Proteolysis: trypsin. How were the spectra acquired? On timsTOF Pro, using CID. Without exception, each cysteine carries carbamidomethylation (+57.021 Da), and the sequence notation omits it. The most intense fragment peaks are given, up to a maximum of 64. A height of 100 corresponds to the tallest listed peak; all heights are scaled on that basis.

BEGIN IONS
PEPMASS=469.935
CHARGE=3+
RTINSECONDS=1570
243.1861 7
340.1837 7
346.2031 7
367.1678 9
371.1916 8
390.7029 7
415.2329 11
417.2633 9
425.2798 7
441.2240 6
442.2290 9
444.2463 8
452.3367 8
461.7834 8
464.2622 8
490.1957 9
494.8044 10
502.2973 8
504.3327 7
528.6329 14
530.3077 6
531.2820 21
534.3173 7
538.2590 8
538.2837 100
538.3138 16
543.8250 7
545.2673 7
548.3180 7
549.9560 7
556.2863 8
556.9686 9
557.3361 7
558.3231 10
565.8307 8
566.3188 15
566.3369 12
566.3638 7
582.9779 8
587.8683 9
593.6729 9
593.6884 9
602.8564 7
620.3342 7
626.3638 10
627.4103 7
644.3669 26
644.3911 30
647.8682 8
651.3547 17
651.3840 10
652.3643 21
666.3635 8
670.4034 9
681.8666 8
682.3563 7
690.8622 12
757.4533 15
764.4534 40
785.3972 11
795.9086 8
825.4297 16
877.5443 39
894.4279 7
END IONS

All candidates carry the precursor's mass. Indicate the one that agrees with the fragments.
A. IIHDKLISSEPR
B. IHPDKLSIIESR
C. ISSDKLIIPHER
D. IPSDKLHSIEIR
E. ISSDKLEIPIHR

Answer: C

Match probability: 99%
Fragment matches: y(3)+ = 441.2240, int. SDKL = 444.2463, prec-NH3+++ = 464.2622, y(8)-NH3++ = 494.8044, b(5)+ = 531.2820, y(4)+ = 538.2837, b(10)-H2O++ = 543.8250, b(6)-H2O+ = 626.3638, b(6)+ = 644.3669, y(11)++ = 647.8682, y(5)+ = 651.3547, b(7)+ = 757.4533, y(6)+ = 764.4534, y(7)+ = 877.5443